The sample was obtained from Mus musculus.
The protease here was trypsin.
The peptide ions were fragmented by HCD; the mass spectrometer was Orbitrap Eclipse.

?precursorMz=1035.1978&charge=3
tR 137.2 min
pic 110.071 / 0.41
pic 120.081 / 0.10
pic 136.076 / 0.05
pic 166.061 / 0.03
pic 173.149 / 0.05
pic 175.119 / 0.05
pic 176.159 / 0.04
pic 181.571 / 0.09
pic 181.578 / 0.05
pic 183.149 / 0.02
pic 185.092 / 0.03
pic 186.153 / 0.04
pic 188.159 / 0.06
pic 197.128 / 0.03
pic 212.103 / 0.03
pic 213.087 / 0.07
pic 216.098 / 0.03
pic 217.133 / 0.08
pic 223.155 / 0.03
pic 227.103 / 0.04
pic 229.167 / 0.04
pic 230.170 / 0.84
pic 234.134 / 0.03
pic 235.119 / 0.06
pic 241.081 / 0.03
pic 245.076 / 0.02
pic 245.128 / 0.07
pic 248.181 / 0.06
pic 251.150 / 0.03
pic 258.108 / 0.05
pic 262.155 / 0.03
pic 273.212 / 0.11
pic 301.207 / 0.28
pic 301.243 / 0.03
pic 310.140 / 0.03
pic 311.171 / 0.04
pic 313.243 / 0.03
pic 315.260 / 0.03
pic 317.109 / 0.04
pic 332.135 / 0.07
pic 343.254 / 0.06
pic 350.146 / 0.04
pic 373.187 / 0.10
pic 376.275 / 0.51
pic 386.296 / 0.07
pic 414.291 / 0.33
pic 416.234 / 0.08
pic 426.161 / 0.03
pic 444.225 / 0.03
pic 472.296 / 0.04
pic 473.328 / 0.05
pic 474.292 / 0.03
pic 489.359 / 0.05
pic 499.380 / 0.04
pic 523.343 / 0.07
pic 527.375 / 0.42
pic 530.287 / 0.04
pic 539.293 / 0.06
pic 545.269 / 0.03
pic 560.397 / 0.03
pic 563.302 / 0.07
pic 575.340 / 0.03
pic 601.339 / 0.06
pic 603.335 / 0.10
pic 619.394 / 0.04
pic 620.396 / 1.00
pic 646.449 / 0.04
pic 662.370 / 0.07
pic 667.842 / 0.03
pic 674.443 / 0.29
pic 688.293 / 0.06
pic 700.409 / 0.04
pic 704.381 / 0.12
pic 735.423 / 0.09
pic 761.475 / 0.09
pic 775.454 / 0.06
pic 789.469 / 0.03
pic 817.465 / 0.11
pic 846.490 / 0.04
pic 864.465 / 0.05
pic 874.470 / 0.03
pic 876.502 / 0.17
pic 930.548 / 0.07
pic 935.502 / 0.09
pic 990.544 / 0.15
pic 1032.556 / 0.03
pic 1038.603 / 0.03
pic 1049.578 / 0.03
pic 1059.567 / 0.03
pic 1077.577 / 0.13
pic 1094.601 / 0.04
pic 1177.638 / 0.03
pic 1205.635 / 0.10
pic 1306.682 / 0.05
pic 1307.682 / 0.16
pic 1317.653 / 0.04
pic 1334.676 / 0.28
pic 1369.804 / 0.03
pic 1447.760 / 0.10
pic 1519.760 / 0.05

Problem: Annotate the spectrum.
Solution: imm. H at 110.071 | imm. F at 120.081 | int(PD-CO) at 185.092 | int(PD) at 213.087 | int(SQ) at 216.098 | int(PF-CO) at 217.133 | int(LH-CO) at 223.155 | intact tag at 230.170 | int(HP) at 235.119 | int(ED) at 245.076 | int(PF) at 245.128 | int(LH) at 251.150 | int(QE) at 258.108 | a_1 at 273.212 | b_1 at 301.207 | int(PDP) at 310.140 | int(SN(deam)N) at 317.109 | int(HPD) at 350.146 | int(PFQ) at 373.187 | y_1 at 376.275 | a_2 at 386.296 | b_2 at 414.291 | int(PFQA) at 444.225 | a_3 at 499.380 | y_2 at 523.343 | b_3 at 527.375 | y_3 at 620.396 | a_4 at 646.449 | b_4 at 674.443 | int(PFQAED) at 688.293 | y_4 at 735.423 | b_5 at 761.475 | y_5 at 864.465 | b_6 at 876.502 | y_6 at 935.502 | b_7 at 990.544 | a_8 at 1049.578 | b_8-H2O at 1059.567 | b_8 at 1077.577 | a_9 at 1177.638 | b_9 at 1205.635 | a_10 at 1306.682 | y_9 at 1307.682 | b_10-NH3 at 1317.653 | b_10 at 1334.676 | b_11 at 1447.760 | y_11 at 1519.760

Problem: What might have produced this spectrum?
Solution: (tmt)-ALLFSN(deam)NSQELHPDPFQAEDPFK(tmt)
P(correct): 98%
Other candidates: none

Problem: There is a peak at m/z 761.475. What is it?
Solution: Ion b_5 is the peak at m/z 761.475: the first 5 residues (ALLFS), charge 1+.

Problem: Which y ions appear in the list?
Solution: y1, y2, y3, y4, y5, y6, y9 and y11.